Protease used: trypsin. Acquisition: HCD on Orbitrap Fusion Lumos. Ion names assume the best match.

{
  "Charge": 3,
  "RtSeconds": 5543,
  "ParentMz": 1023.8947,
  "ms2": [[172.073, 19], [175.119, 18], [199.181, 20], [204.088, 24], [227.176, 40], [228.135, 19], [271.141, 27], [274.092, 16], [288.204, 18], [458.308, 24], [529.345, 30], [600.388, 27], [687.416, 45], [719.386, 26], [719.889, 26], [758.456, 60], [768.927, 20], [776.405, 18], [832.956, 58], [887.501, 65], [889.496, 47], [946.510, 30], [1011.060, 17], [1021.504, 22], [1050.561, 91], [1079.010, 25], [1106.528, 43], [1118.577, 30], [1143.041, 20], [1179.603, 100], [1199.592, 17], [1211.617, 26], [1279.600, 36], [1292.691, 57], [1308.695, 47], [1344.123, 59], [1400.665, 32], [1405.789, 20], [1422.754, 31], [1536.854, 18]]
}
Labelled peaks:
175.119	y_1
288.204	y_2
458.308	y_4
529.345	y_5
600.388	y_6
687.416	y_7
758.456	y_8
887.501	y_9
1050.561	y_10
1179.603	y_11
1292.691	y_12
1405.789	y_13
1308.695	y_24++
227.176	b_2
719.386	b_13++
1536.854	b_14
768.927	b_14++
832.956	b_15++
889.496	b_16++
199.181	a_2
228.135	internal VQ
719.889	b_13++ isotope
Proposed peptide: LIVQPNTRLEGSEVQLLEYEASAAGLIR, 99%
Modified residues: none
Theoretical neutral mass: 3068.6506 Da
Error: +3.8 ppm
Bonds covered: 16 of 27
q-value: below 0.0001